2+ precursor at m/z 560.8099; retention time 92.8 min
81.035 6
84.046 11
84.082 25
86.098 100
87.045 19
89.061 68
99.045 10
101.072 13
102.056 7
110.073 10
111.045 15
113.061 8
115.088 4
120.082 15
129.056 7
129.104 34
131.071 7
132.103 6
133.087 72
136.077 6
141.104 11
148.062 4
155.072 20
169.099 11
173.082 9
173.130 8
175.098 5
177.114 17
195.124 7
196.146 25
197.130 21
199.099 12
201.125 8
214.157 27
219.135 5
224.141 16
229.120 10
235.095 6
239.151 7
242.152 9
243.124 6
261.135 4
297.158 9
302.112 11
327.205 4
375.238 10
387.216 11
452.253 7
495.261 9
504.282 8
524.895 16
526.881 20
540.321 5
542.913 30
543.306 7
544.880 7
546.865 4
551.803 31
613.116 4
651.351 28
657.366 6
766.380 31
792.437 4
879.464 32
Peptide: QLLDFERSL 99%
Modified residues: none
Chemical formula: C50H81N13O16
Calculated monoisotopic mass: 1119.5924 Da
Share of listed intensity explained: 38%
Bonds covered: 7 of 8
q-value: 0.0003
From protein: Dual specificity protein phosphatase 9 (DUSP9, Q99956)
Residues: 336-344
Species: Homo sapiens
Precursor neutral mass: 1119.605 Da
Order taken from the database: Q1-L2
Ion assignments:
132.103 → y1
219.135 → y2
375.238 → y3
504.282 → y4
651.351 → y5
766.380 → y6
879.464 → y7
242.152 → b2
495.261 → b8²⁺
201.125 → y2-H2O
224.141 → b2-H2O
452.253 → b4-H2O
101.072 → a1
214.157 → a2
551.803 → p-H2O²⁺
84.046 → imm E-H2O
86.098 → imm L/I
102.056 → imm E
120.082 → imm F

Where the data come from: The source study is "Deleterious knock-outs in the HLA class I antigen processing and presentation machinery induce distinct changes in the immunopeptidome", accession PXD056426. Derived from Homo sapiens. HLA-I complexes immunoprecipitated with cross-linked W6/32 antibody from 10^8 cells, C18 desalting, iRT spike-in; Easy-nLC 1200 with 450 mm C18 column, 120 min gradient, Q Exactive HF-X, DDA Top20 and DIA. Conditions of this sample: strain: HAP1; material: cultured cells; extract: HLA class I immunopeptides (W6/32 immunoprecipitation). There was no protease digestion in this experiment. The peptide ions were fragmented by HCD.